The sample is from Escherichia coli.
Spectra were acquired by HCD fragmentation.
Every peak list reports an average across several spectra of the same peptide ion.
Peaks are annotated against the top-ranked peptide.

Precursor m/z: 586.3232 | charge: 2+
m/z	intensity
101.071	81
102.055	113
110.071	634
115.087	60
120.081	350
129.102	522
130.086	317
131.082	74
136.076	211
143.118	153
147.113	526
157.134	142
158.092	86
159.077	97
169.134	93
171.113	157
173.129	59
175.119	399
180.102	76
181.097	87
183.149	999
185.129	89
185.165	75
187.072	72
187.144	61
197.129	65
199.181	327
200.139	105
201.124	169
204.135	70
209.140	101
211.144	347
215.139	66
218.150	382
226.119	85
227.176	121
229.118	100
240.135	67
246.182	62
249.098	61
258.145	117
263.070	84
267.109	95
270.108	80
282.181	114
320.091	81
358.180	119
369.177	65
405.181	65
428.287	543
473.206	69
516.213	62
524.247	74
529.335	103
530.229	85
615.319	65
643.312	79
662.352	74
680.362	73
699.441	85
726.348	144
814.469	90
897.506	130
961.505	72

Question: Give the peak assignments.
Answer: 147.113: y1 +K, 218.150: y2 +A, 428.287: y4 +PI, 529.335: y5 +T, 699.441: y7 +GL, 814.469: y8 +D, 961.505: y9 +M(ox), 211.144: b2 +PI, 358.180: b3 +M(ox), 473.206: b4 +D, 530.229: b5 +G, 643.312: b6 +L, 129.102: y1-H2O, 130.086: y1-NH3, 200.139: y2-H2O, 201.124: y2-NH3, 897.506: y9-CH4SO, 680.362: b7-CH4SO, 726.348: b7-H2O, 183.149: a2, 615.319: a6, 143.118: internal-GL-CO, 157.134: internal-IA-CO, 171.113: internal-GL, 185.129: internal-IA, 187.144: internal-LT-CO, 197.129: internal-LT-H2O, 215.139: internal-LT, 263.070: internal-M(ox)D, 282.181: internal-PIA, 320.091: internal-M(ox)DG

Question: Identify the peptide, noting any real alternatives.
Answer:
1. PIM(ox)DGLTPIAK, probability 99%

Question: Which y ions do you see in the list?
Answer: y1, y2, y4, y5, y7, y8 and y9.